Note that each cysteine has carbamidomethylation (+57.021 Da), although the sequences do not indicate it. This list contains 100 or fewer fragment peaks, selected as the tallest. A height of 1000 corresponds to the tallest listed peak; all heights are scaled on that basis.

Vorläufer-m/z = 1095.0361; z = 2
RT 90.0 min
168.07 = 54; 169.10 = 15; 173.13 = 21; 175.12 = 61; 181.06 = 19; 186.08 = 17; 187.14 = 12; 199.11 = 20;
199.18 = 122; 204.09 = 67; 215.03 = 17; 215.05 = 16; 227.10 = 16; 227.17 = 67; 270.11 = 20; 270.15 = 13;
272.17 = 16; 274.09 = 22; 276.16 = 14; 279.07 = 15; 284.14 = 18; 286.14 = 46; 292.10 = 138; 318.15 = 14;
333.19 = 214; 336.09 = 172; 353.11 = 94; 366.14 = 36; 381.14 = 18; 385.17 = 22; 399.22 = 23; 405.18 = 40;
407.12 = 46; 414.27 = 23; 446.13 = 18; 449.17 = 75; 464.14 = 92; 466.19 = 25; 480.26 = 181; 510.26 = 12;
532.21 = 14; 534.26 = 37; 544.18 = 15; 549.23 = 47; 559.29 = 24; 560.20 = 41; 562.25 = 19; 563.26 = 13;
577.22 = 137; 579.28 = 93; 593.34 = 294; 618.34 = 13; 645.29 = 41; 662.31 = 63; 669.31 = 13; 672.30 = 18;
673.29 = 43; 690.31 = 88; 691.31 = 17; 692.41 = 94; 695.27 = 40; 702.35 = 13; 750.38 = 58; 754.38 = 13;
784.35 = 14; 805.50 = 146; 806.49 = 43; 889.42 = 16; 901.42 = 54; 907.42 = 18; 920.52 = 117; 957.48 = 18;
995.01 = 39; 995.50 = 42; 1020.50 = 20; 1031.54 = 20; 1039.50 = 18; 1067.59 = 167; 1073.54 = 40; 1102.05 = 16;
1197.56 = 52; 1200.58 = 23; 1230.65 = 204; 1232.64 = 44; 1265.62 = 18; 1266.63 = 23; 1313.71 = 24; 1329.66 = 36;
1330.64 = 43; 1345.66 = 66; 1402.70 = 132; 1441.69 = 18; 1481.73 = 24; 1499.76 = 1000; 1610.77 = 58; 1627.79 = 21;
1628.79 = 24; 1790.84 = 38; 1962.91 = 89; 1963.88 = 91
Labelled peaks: 175.12 [y1]; 199.18 [a2]; 227.17 [b2]; 270.11 [internal-PGD]; 276.16 [y2]; 279.07 [internal-DM(+31.99)]; 286.14 [internal-LGD]; 292.10 [internal-M(+31.99)Q]; 333.19 [y3]; 336.09 [internal-GDM(+31.99)]; 399.22 [b4]; 407.12 [internal-DM(+31.99)Q]; 449.17 [internal-LGDM(+31.99)]; 464.14 [internal-GDM(+31.99)Q]; 480.26 [y4]; 562.25 [b5]; 593.34 [y5]; 662.31 [a6]; 672.30 [b6-H2O]; 673.29 [b6-NH3]; 690.31 [b6]; 692.41 [y6]; 695.27 [internal-PGDYFD]; 750.38 [y13^2]; 805.50 [y7]; 920.52 [y8]; 1067.59 [y9]; 1230.65 [y10]; 1345.66 [y11]; 1402.70 [y12]; 1481.73 [y13-H2O]; 1499.76 [y13]; 1610.77 [y14-NH3]; 1627.79 [y14]; 1628.79 [y14+i]; 1790.84 [y15]; 1962.91 [y17]
Call: ILGDM(+31.99)QPGDYFDLVLFGTR
Reliability: highly likely
Mods: dioxidation on M5
Calculated mass: 2188.0511 Da
Precursor error: +3.0 ppm
Intensity explained: 68%
Protein's organism: Homo sapiens

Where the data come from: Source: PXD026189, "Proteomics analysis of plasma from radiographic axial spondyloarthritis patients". Organism: Homo sapiens. Enzymatic digestion was performed using trypsin. Note that the instrument was Q Exactive HF.